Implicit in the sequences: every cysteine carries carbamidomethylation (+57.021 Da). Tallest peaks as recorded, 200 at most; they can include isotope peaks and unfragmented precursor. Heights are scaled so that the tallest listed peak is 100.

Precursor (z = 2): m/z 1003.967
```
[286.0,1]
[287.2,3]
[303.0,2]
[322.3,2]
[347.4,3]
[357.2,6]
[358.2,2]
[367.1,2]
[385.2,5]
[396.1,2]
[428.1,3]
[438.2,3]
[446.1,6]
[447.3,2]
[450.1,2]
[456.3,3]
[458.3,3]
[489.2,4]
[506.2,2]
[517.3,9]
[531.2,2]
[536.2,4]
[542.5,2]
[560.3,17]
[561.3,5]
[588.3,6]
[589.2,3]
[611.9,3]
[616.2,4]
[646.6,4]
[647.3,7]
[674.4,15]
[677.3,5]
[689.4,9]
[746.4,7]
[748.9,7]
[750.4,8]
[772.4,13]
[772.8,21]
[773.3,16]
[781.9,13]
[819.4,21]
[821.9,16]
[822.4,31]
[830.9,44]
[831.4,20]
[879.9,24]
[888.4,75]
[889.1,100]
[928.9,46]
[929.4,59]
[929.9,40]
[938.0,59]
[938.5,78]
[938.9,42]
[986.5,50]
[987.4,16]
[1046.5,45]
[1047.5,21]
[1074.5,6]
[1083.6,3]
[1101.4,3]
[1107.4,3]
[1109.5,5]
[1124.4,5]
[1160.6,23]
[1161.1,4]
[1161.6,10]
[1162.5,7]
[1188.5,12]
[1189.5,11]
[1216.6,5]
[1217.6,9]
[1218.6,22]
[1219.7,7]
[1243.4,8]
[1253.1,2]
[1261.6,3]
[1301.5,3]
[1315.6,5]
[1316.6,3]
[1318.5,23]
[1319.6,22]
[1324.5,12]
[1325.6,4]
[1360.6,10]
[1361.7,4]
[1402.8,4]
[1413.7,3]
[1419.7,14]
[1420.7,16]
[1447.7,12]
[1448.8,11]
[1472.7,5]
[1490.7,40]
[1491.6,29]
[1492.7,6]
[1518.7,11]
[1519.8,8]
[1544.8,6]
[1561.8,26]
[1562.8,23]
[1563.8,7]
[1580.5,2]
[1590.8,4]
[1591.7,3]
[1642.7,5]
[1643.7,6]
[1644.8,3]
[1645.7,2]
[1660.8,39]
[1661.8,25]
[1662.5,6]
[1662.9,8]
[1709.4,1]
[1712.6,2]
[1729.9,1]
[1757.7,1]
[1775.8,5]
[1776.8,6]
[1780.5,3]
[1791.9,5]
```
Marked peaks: y5 at 517.3, y6 +A at 588.3, y7 +T at 689.4, y11 at 1074.5, y12 +N at 1188.5, y14 +GD at 1360.6, y15 +S at 1447.7, y16 +A at 1518.7, y19 +SDA at 1791.9, b5 at 489.2, b6 +A at 560.3, b7 +S at 647.3, b9 +GD at 819.4, b11 +NI at 1046.5, b12 +N at 1160.6, b13 +G at 1217.6, b14 +T at 1318.5, b15 +T at 1419.7, b16 +A at 1490.7, b17 +A at 1561.8, b18 +V at 1660.8, b18 2+ at 830.9, b19 +D at 1775.8, b19 2+ at 888.4, b20 2+ +V at 938.0, y8-H2O at 772.4, b16-H2O at 1472.7, b17-NH3 at 1544.8, b18-H2O at 1642.7, b18-NH3 at 1643.7, b6 13C at 561.3, b11 13C at 1047.5, y12 13C at 1189.5, b14 13C at 1319.6, y14 13C at 1361.7, y15 13C at 1448.8, b16 13C at 1491.6, y16 13C at 1519.8, b17 13C at 1562.8, b18-NH3 13C at 1644.8, b18 13C at 1661.8, b19 13C at 1776.8
Rank 1: SKSDAASGDNINGTTAAVDVN (confidence 0.99)
Modified residues: none
Formula: C79H131N25O36
Explained intensity: 46%
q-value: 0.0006
Protein match: Poly(A) polymerase (PAP1, P29468)
Taxon: Saccharomyces cerevisiae
Residues the ladder does not order: S1-K2, S3-A5, G8-D9

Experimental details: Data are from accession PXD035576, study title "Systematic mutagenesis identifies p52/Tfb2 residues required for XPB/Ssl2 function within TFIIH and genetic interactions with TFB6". The sample is from Saccharomyces cerevisiae. Cleaved with trypsin. These spectra were measured on Orbitrap Eclipse. Expect fragment mass errors of up to 0.5 m/z.